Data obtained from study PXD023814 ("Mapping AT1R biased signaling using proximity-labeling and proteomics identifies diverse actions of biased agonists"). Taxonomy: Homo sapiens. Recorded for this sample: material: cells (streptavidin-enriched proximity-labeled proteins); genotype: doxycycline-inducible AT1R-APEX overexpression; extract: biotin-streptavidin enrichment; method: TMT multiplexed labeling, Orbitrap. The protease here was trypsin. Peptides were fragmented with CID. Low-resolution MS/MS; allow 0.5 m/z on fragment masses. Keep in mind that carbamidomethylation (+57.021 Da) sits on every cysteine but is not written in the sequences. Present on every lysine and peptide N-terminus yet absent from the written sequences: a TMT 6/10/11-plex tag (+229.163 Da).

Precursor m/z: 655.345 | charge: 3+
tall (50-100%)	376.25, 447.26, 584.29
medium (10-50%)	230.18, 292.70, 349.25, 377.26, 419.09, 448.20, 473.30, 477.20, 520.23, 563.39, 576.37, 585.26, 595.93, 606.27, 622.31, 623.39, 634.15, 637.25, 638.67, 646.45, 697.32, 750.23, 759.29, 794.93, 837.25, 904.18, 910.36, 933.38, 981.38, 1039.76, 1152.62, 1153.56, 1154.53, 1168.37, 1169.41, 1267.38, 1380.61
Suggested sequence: YEEVCEEVLHAK, 0.99
Formula: C81[13C]8H140N18[15N]2O27S; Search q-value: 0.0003; Protein's organism: Homo sapiens; Observed mass: 1963.013 Da; Order taken from the database: Y1-C5
Peak annotations:
y1	376.25
y2	447.26
y3	584.29
y3++	292.70
y4	697.32
y4++	349.25
b5	910.36
b6++	520.23
b7	1168.37
b8	1267.38
b8++	634.15
b9	1380.61
b10++	759.29
b11++	794.93
a3	623.39
b4 or b10-H2O++	750.23
y1 isotope	377.26
y2 isotope	448.20
y3 isotope	585.26
b7 isotope	1169.41